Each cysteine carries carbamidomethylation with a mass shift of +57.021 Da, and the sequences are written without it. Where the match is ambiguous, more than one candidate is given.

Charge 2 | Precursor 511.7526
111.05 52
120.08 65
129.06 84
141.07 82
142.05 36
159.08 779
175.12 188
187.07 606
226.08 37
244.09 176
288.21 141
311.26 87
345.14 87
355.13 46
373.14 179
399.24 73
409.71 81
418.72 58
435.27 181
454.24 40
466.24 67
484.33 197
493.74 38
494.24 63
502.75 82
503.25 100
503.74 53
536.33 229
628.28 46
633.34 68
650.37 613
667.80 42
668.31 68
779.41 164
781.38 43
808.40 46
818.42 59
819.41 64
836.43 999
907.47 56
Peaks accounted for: y1 +R 175.12, y2 +L 288.21, y3 +F 435.27, y4 +T 536.33, y5 +N 650.37, y6 +E 779.41, y7 +G 836.43, y7(2+) 418.72, y8 +A 907.47, y8(2+) 454.24, b2 +N[Deamidated]A 187.07, b3 +G 244.09, b4 +E 373.14, y5-17 633.34, y7-18 818.42, y7-17 819.41, y7-18(2+) 409.71, b3-18 226.08, b4-18 355.13, a2 159.08, a4 345.14, precursor-18(2+) 502.75, imm(F) 120.08, precursor-18(2+) 13C 503.25
Peptide candidates:
1. N[Deamidated]AGENTFLR (almost certain, 99%)
Mass error: +7.6 ppm
Taxon: Homo sapiens
Precursor neutral mass: 1021.491 Da

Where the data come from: The sample comes from Homo sapiens. Digestion: trypsin. Fragmentation mode: HCD.